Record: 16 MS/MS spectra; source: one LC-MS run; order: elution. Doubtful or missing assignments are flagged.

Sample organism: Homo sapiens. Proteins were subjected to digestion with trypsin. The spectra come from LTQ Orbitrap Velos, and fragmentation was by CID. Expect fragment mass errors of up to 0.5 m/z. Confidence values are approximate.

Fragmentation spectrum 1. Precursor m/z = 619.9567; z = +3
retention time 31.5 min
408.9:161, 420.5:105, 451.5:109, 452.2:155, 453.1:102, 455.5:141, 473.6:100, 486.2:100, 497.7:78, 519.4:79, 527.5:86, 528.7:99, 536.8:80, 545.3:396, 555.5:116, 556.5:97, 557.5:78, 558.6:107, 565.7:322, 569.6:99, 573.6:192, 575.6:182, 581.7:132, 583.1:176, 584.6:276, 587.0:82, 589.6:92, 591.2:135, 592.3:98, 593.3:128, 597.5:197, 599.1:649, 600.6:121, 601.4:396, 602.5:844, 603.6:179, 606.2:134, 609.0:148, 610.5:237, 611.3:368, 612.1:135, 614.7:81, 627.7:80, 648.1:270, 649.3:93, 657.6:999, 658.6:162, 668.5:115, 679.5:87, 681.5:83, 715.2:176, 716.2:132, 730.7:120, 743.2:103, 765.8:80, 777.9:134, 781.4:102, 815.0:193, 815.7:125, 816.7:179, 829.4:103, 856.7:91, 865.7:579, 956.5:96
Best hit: KTSIDPSPESHEVM(+15.99)ER
Assignment confidence: confident
Could also be: none
Source protein: Shugoshin 2 (SGO2, Q562F6)
Residues the ladder does not order: S3-D5, P8-M14, E15-R16
Fragment ions:
- b5, 545.3
- y9++, 565.7
- y10++, 609.0
- y11++, 657.6
- b14++, 777.9
- y14++, 815.0
- y15++, 865.7

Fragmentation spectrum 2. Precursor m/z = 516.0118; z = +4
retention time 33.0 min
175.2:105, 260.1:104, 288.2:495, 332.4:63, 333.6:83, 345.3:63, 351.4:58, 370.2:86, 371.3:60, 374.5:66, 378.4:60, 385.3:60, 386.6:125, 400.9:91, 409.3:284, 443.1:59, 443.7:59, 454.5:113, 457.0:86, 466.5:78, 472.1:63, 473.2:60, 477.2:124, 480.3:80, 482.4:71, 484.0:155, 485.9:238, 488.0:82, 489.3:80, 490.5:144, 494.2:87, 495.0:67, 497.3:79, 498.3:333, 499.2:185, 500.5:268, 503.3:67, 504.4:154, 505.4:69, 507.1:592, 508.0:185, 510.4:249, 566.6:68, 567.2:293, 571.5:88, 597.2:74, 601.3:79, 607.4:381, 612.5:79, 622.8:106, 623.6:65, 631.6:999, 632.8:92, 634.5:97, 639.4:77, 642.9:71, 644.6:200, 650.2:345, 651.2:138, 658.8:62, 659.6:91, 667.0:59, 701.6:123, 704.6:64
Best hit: IEKTDNVEVTDGENKEIK
Assignment confidence: confident
Could also be: none
Source protein: PHD finger protein 3 (PHF3, Q92576)
Residues the ladder does not order: K3-N6, V9-E13, N14-K18
Fragment ions:
- b7++, 400.9
- b4-H2O or y12+++, 454.5
- y4-NH3, 500.5
- y10++, 567.2
- y16+++, 607.4
- y5, 631.6
- y5 iso1, 632.8
- y17+++, 650.2
- b6, 701.6

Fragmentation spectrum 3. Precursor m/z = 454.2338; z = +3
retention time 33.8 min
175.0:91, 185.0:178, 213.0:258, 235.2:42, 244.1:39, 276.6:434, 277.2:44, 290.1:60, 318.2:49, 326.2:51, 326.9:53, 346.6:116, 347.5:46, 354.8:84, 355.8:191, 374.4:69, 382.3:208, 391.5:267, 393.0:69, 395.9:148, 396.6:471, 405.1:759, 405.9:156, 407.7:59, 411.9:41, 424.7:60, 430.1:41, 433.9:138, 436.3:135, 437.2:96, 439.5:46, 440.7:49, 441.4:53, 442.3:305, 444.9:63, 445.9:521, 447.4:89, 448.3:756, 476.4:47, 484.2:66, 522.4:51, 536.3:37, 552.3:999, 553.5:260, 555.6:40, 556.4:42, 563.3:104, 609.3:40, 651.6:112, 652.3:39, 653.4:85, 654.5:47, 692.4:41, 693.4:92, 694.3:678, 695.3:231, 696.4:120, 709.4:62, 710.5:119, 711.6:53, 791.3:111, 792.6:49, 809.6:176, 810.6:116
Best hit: SGRPPGTGVVYDR
Assignment confidence: confident
Could also be: none
Source protein: Histone-lysine N-methyltransferase SETD2 (SETD2, Q9BYW2)
Residues the ladder does not order: S1-P5, G6-T7, V9-R13
Fragment ions:
- b6++ or y4++, 276.6
- y6++, 354.8
- b8++, 355.8
- b9-H2O++ or y7-H2O++, 396.6
- y7++ or b9++, 405.1
- y8++, 433.9
- y3-NH3, 436.3
- b10-H2O++, 445.9
- prec-H2O+++, 448.3
- y4 or b6, 552.3
- y5, 651.6
- b7, 653.4
- b7 iso1, 654.5
- b8, 710.5
- b8 iso1, 711.6
- y7 or b9, 809.6

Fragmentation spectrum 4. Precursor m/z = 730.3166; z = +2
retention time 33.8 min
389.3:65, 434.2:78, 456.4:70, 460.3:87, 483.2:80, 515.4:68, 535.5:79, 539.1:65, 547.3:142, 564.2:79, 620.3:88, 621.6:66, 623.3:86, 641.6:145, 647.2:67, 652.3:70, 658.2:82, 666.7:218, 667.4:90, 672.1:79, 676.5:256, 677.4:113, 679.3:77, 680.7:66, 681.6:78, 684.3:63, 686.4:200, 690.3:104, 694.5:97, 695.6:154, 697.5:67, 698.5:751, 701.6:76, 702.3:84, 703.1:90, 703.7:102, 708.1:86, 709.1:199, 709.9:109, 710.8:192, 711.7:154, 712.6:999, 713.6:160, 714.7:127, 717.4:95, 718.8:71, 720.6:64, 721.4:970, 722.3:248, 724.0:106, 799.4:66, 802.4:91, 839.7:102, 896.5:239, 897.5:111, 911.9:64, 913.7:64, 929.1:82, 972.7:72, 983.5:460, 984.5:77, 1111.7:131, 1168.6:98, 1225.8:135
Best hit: M(+15.99)SGGQSGYELSEAK
Assignment confidence: confident
Could also be: none
Source protein: Protein WWC2 (WWC2, Q6AWC2)
Residues the ladder does not order: M1-S2, S11-K14
Fragment ions:
- y4, 434.2
- b5-NH3, 460.3
- b6-NH3 or y5, 547.3
- b6, 564.2
- y6, 676.5
- y6 iso1, 677.4
- prec-H2O++, 721.4
- y7, 839.7
- y8 or b9-NH3, 896.5
- b9, 913.7
- y9, 983.5
- y9 iso1, 984.5
- y10, 1111.7
- y11, 1168.6
- y12, 1225.8

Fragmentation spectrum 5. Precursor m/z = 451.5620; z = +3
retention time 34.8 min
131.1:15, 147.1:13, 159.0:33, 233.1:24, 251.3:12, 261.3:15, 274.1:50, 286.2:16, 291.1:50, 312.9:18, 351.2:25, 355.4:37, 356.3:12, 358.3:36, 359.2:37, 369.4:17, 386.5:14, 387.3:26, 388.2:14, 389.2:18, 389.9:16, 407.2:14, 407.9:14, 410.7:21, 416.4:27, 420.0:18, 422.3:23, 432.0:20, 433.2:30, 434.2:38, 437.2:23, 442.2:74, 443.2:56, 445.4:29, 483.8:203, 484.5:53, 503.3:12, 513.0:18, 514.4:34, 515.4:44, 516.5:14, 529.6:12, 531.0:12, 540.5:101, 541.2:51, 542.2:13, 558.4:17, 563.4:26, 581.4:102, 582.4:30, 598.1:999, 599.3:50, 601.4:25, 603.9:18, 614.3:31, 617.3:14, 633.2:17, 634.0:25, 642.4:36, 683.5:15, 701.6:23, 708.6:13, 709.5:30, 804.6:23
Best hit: SADIGAEGAPSHLK
Assignment confidence: confident
Could also be: none
Source protein: Zinc finger protein 646 (ZNF646, O15015)
Residues the ladder does not order: S1-A2, G5-A6, P10-K14
Fragment ions:
- b2, 159.0
- b3, 274.1
- b8++, 351.2
- y7++, 355.4
- b4, 387.3
- y10++, 483.8
- b6, 515.4
- b6 iso1, 516.5
- y11++, 540.5
- y5-H2O, 563.4
- y5, 581.4
- y5 iso1, 582.4
- y12++, 598.1
- y7, 709.5

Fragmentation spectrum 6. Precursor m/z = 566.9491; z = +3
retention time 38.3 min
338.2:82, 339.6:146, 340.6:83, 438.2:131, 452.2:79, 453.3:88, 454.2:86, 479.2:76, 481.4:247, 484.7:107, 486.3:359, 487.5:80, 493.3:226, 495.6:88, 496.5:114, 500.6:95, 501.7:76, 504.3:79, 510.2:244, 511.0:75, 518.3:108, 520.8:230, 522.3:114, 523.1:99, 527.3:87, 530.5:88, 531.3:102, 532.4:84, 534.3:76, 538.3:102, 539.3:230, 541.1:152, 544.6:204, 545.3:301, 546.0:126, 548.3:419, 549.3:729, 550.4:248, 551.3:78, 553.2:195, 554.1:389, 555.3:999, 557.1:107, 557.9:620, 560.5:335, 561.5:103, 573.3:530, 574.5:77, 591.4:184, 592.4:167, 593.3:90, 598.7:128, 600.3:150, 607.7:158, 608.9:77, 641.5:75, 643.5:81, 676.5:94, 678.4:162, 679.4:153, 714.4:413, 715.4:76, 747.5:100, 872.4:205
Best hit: RTESVPSDINNPVDR
Assignment confidence: probable
Could also be: none
Source protein: Kinase suppressor of Ras 1 (KSR1, Q8IVT5)
Residues the ladder does not order: R1-V5, P6-D8, P12-R15
Fragment ions:
- y4, 486.3
- b9++, 493.3
- b5, 573.3
- b5 iso1, 574.5
- y5, 600.3
- y6, 714.4
- y6 iso1, 715.4
- b8, 872.4

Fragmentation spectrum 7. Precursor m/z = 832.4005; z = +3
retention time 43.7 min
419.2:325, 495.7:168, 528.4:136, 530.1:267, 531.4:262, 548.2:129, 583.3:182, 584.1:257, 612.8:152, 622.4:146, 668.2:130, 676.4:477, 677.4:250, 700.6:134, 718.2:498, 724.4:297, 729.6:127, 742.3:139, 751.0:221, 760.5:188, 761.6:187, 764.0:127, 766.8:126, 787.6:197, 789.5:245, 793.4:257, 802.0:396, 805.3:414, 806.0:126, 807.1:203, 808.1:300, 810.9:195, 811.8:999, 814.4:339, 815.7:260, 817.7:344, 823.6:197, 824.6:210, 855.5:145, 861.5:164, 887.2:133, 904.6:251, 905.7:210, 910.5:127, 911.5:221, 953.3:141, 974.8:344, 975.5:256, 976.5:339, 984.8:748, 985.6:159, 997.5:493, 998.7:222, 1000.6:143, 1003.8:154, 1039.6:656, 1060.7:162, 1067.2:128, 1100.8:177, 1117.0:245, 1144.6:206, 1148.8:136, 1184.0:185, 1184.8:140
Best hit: KAEAQPVHQAYQM(+15.99)SSFEQPFR
Assignment confidence: probable
Could also be: none
Source protein: Zinc finger protein 148 (ZNF148, Q9UQR1)
Residues the ladder does not order: E3-Q5, P6-V7, Q9-A10, Y11-Q12, P19-R21
Fragment ions:
- y3, 419.2
- b5, 528.4
- y5, 676.4
- y5 iso1, 677.4
- y11++, 718.2
- b7, 724.4
- b14++, 793.4
- y13++, 817.7
- y6, 823.6
- b8, 861.5
- y7, 910.5
- b17++, 974.8
- y16++, 984.8
- y8, 997.5
- b10, 1060.7
- y9, 1144.6
- y19++, 1148.8
- y20++, 1184.0

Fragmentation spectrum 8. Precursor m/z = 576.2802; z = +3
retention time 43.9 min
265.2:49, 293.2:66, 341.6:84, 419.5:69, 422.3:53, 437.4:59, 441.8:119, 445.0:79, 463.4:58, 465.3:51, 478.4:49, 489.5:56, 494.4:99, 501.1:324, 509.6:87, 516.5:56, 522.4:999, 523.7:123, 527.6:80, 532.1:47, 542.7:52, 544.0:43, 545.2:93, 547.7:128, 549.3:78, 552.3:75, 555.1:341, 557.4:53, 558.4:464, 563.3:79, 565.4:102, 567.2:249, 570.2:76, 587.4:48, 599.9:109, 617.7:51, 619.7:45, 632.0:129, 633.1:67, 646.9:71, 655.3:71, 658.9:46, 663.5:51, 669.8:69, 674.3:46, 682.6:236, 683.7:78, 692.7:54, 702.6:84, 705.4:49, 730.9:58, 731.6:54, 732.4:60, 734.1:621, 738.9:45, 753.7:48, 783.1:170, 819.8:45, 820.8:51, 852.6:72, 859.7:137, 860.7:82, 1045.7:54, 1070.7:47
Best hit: YPGFM(+15.99)PQAHPGLGGGPK
Assignment confidence: confident
Could also be: none
Source protein: Transcription factor Gibbin (AHDC1, Q5TGY3)
Residues the ladder does not order: G3-F4, Q7-H9, P10-K17
Fragment ions:
- y8++, 341.6
- b4, 465.3
- y11++, 509.6
- y16+++, 522.4
- b9++, 523.7
- y12++, 558.4
- y7-H2O, 567.2
- y13++, 632.0
- y8, 682.6
- y8 iso1, 683.7
- y15++, 734.1

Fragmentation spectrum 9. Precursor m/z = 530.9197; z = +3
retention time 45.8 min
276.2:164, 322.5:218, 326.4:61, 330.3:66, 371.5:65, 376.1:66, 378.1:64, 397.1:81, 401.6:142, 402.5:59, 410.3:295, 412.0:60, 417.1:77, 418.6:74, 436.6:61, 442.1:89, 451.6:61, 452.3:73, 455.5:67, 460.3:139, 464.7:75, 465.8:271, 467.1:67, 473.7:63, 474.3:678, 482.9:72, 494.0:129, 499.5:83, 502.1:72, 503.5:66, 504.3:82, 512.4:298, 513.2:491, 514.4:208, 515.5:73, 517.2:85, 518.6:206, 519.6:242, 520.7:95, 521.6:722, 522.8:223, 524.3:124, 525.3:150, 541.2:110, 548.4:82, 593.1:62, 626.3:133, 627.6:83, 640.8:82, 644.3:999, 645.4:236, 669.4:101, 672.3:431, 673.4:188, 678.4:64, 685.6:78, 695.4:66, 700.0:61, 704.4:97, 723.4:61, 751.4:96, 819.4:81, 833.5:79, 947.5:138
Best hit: AHFNAMFQPSSPTR
Assignment confidence: confident
Could also be: none
Source protein: General transcription factor 3C polypeptide 2 (GTF3C2, Q8WUA4)
Residues the ladder does not order: A1-A5, P9-S10, S11-P12, T13-R14
Fragment ions:
- y2, 276.2
- b7++, 410.3
- y4, 460.3
- b8++, 474.3
- a5, 513.2
- b5-NH3, 524.3
- b5, 541.2
- y6-H2O, 626.3
- y6, 644.3
- y6 iso1, 645.4
- b6, 672.3
- b6 iso1, 673.4
- b7, 819.4
- b8, 947.5

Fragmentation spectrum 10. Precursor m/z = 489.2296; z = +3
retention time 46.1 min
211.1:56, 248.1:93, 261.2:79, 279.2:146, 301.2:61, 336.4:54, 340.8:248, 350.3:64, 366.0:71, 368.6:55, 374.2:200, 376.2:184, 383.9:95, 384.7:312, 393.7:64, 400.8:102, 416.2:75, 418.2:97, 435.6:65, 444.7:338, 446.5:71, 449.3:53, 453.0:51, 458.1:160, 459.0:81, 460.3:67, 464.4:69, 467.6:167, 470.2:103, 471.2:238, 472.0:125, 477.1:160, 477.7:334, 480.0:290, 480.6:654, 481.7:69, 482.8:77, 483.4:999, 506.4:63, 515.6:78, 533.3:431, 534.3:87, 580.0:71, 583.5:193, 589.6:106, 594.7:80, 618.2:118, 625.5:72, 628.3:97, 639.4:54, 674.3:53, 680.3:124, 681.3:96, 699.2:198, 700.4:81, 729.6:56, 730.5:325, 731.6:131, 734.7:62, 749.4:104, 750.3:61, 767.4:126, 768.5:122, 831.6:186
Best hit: RWLDGASFDNER
Assignment confidence: probable
Could also be: none
Source protein: E3 ubiquitin-protein ligase UBR5 (UBR5, O95071)
Residues the ladder does not order: R1-G5, N10-R12
Fragment ions:
- y5++, 340.8
- b6++, 350.3
- y6++ or b7-H2O++, 384.7
- b7++, 393.7
- y3, 418.2
- b8++, 467.6
- prec-H2O+++, 483.4
- y4, 533.3
- y4 iso1, 534.3
- b5, 628.3
- y5, 680.3
- b6, 699.2
- b6 iso1, 700.4
- y6, 767.4

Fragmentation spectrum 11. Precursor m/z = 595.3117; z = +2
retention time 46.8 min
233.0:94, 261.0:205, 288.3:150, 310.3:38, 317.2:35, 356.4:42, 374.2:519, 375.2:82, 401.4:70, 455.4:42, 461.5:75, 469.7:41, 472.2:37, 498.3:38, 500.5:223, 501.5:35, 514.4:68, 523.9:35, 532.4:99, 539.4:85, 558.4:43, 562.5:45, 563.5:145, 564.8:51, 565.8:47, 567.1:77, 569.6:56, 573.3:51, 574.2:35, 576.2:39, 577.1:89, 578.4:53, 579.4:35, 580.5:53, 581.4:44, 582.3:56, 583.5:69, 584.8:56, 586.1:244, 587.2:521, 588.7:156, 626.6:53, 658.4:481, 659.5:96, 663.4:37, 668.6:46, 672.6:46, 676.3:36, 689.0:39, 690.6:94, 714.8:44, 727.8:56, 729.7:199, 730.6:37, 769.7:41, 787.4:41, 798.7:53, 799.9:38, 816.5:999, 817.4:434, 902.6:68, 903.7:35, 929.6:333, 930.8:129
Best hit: M(+15.99)LISAASPDIR
Assignment confidence: confident
Could also be: none
Source protein: Transcription factor E2F7 (E2F7, Q96AV8)
Residues the ladder does not order: M1-L2, I10-R11
Fragment ions:
- a2, 233.0
- b2, 261.0
- y2, 288.3
- b3, 374.2
- b3 iso1, 375.2
- b4, 461.5
- y4, 500.5
- y4 iso1, 501.5
- b5-H2O, 514.4
- b5, 532.4
- y5, 587.2
- y6, 658.4
- y6 iso1, 659.5
- b7-H2O, 672.6
- b7, 690.6
- y7, 729.7
- y7 iso1, 730.6
- b8, 787.4
- y8, 816.5
- y8 iso1, 817.4
- b9, 902.6
- b9 iso1, 903.7
- y9, 929.6

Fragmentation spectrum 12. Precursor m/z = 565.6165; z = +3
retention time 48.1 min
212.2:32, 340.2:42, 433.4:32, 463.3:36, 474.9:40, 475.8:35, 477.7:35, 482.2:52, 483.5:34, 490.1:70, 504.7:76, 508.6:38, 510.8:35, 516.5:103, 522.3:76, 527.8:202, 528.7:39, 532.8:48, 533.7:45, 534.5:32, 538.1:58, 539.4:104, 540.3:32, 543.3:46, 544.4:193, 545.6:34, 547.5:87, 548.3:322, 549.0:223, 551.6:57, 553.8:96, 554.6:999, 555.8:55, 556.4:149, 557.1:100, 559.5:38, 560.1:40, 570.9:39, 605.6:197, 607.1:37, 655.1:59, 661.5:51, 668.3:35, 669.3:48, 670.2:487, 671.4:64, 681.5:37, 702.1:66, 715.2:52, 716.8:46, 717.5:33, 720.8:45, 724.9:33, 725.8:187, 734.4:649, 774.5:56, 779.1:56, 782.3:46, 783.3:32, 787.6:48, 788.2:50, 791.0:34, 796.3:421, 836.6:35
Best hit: NNQETM(+15.99)IKTDFLPK
Assignment confidence: likely
Could also be: none
Fragment ions:
- y13+++, 527.8
- y9++, 554.6
- y10++, 605.6
- y11++ or b11++, 670.2

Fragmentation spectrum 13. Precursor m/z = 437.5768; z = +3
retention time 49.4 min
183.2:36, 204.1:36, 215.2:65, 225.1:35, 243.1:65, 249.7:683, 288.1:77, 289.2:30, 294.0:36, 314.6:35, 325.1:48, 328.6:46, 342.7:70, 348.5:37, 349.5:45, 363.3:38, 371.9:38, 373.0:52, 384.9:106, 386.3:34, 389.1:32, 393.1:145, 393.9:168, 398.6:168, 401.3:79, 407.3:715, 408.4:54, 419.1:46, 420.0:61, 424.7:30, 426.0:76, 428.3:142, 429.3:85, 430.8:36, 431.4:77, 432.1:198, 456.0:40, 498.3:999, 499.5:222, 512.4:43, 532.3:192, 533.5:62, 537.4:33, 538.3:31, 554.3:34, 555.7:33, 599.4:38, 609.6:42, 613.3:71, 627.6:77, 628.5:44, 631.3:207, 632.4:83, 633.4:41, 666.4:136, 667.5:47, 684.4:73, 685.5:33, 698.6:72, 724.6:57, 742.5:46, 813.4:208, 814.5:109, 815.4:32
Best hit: FNHTLAEPILR
Assignment confidence: confident
Could also be: none
Source protein: Chromodomain-helicase-DNA-binding protein 6 (CHD6, Q8TD26)
Residues the ladder does not order: F1-L5, L10-R11
Fragment ions:
- y4++, 249.7
- y2, 288.1
- b6++, 342.7
- y3, 401.3
- b7++, 407.3
- y4, 498.3
- y4 iso1, 499.5
- b5, 613.3
- b6-H2O, 666.4
- b6-H2O iso1, 667.5
- b6, 684.4
- b6 iso1, 685.5
- b7, 813.4
- b7 iso1, 814.5

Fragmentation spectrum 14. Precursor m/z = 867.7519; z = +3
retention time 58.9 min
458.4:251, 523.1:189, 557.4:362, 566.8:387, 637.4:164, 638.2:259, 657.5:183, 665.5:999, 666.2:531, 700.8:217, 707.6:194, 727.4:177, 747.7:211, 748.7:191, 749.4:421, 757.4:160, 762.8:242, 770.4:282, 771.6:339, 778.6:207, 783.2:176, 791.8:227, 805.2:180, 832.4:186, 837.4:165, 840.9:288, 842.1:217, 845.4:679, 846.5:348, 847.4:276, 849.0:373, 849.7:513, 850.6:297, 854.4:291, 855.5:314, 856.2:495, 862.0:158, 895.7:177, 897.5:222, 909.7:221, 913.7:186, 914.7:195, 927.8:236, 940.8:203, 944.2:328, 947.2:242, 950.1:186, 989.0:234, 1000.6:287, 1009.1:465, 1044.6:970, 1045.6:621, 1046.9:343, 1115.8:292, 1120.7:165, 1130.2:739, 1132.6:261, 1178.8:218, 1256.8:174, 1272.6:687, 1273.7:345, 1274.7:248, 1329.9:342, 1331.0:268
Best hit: LMETSM(+15.99)GFSSNAPTSPVVYQLPTK
Assignment confidence: possible
Could also be: LM(+15.99)ETSMGFSSNAPTSPVVYQLPTK - unlikely
Source protein: MAX gene-associated protein (MGA, Q8IWI9)
Fragment ions under the best match:
- y4, 458.4
- y9++, 523.1
- y12++, 665.5
- y6, 749.4
- b15-H2O++, 770.4
- y16++, 845.4
- prec-H2O+++, 862.0
- y17-H2O++, 909.7
- y18++, 947.2
- y9, 1044.6
- y9 iso1, 1045.6
- b12, 1272.6
- b12 iso1, 1273.7
- y12, 1329.9
- y12 iso1, 1331.0

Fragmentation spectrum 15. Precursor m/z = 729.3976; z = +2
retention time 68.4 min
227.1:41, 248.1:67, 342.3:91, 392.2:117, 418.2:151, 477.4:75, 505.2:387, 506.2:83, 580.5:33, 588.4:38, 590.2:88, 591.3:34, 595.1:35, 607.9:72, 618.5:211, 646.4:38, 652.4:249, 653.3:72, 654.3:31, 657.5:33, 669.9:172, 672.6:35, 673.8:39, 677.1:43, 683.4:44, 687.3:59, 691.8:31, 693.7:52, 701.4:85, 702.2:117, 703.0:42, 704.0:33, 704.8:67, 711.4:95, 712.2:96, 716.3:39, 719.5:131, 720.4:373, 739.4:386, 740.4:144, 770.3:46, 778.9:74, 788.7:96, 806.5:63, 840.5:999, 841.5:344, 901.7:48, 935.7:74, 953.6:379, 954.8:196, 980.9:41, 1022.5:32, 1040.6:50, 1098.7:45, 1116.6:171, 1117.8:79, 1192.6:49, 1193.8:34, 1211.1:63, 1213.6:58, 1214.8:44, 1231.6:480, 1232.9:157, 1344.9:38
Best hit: ILDYLTSFSGITK
Assignment confidence: confident
Could also be: none
Source protein: RNA exonuclease 5 (REXO5, Q96IC2)
Residues the ladder does not order: F8-S9, G10-K13
Fragment ions:
- b3, 342.3
- y4, 418.2
- y5 or b4, 505.2
- b5, 618.5
- y6, 652.4
- y6 iso1, 653.3
- b6-H2O, 701.4
- b6, 719.5
- prec-H2O++, 720.4
- y7, 739.4
- y7 iso1, 740.4
- b7, 806.5
- y8, 840.5
- y8 iso1, 841.5
- y9, 953.6
- y9 iso1, 954.8
- b9, 1040.6
- y10-H2O, 1098.7
- y10, 1116.6
- y10 iso1, 1117.8
- b11-H2O, 1192.6
- b11-H2O iso1, 1193.8
- y11-H2O, 1213.6
- y11, 1231.6
- y12, 1344.9

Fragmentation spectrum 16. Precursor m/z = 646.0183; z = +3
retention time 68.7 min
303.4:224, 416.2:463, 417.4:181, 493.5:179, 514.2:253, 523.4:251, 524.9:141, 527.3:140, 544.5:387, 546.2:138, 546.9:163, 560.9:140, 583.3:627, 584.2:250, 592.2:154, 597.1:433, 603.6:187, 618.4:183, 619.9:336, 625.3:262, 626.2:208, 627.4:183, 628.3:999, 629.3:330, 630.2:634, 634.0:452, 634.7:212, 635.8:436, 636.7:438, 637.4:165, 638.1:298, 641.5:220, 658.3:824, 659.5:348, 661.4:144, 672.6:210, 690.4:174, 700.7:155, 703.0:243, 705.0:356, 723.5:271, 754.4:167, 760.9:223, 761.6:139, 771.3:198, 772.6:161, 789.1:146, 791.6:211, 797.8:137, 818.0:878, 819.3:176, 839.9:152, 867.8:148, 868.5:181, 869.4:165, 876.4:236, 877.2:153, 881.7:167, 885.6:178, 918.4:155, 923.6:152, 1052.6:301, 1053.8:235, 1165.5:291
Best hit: SPPLQLSEAELLNQLQR
Assignment confidence: confident
Could also be: none
Source protein: Zinc finger protein 646 (ZNF646, O15015)
Residues the ladder does not order: S1-Q5, E8-A9
Fragment ions:
- y2, 303.4
- y3, 416.2
- b5, 523.4
- y4, 544.5
- b11++, 583.3
- b6-H2O, 618.4
- b6, 636.7
- y5, 658.3
- y5 iso1, 659.5
- b7, 723.5
- y6 or y13++, 771.3
- b16++, 881.7
- b9, 923.6
- b10, 1052.6
- b10 iso1, 1053.8
- b11, 1165.5